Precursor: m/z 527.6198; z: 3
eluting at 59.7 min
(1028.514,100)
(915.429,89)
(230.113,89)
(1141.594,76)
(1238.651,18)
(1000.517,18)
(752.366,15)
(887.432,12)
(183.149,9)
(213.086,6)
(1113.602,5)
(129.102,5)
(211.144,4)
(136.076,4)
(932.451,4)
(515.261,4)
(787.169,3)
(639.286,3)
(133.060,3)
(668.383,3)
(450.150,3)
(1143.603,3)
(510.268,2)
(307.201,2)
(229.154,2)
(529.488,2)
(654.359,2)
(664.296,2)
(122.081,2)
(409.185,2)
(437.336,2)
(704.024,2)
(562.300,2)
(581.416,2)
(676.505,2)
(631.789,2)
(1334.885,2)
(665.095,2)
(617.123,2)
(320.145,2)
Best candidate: RTHEDLYIIPIPN (0.99)
PTMs: none
Monoisotopic mass: 1579.8358 Da
Explained intensity: 90%
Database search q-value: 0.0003
Precursor neutral mass: 1579.838 Da
Residues the ladder does not order: R1-D5
Peak assignments:
133.060 → y1
230.113 → y2
639.286 → b5
320.145 → b5++
752.366 → b6
915.429 → b7
1028.514 → b8
1141.594 → b9
1238.651 → b10
213.086 → y2-NH3
562.300 → b9-H2O++
887.432 → a7
1000.517 → a8
1113.602 → a9
183.149 → int IP-CO
211.144 → int IP
136.076 → imm Y

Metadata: Source species: Bos taurus. Immunopeptidomics of Theileria parva-infected bovine lymphocyte cell lines with defined BoLA genotypes, to identify parasite peptides presented by BoLA-I and BoLA-DR as candidate T-cell antigens. These runs hold BoLA-DR (ILA-21) eluted peptides from individual cell lines, split into pooled odd and even HPLC fractions. No protease was used to prepare these peptides.